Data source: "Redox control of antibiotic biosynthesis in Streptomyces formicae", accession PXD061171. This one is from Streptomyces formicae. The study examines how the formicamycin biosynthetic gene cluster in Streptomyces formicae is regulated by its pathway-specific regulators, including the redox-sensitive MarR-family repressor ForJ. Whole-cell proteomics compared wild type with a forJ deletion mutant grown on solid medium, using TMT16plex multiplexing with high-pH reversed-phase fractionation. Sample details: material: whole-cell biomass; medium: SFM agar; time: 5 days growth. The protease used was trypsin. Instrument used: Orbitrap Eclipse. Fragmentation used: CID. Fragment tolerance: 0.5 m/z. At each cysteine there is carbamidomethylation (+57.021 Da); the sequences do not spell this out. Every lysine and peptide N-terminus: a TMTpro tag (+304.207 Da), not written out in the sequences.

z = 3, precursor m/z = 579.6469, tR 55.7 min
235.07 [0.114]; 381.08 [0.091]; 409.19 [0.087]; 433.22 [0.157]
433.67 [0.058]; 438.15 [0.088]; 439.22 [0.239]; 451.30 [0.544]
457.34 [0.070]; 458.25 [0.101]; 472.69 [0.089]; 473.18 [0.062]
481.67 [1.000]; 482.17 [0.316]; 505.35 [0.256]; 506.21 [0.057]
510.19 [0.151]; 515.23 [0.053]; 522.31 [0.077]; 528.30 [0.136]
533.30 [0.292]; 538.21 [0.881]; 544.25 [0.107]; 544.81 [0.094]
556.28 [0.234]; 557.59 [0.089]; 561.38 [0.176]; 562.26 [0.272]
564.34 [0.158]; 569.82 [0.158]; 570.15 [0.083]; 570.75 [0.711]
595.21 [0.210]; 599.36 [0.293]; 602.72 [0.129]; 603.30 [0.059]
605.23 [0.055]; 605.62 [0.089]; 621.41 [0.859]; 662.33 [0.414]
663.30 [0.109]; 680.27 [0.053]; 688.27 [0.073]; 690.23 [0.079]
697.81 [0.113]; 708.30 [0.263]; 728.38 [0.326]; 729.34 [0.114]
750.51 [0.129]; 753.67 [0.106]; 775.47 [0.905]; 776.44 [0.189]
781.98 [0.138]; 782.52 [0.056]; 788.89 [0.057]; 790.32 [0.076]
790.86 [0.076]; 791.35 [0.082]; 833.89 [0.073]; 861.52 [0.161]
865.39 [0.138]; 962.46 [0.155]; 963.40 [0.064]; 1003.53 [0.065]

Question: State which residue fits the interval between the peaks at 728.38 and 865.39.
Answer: The residue mass of histidine (H) is 137.06, which matches the gap of 137.01.

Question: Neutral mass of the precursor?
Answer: 1735.919 Da, i.e. (m/z − 1.00728) × 3.

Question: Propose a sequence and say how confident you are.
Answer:
  LDEIPHEAANPAR [0.99]

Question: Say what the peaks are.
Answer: 481.67 -> y9^2, 775.47 -> b4, 538.21 -> y10^2, 662.33 -> b3, 728.38 -> y7, 599.36 -> y6, 533.30 -> b2, 505.35 -> a2 or b6^2, 439.22 -> y4-H2O, 776.44 -> b4 13C, 569.82 -> b7^2, 433.22 -> y8^2, 962.46 -> y9, 781.98 -> b12^2, 865.39 -> y8, 528.30 -> y5, 602.72 -> y11^2, 729.34 -> y7 13C, 697.81 -> b10^2, 663.30 -> b3 13C, 605.62 -> b8^2, 457.34 -> y4, 963.40 -> y9 13C, 515.23 -> b2-H2O

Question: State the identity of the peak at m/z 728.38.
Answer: Peak at m/z 728.38, assigned y7: the last 7 residues (EAANPAR), charge 1+.

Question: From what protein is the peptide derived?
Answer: Zinc protease (KY5_5974, A0A291QHB9), residues 148 to 160.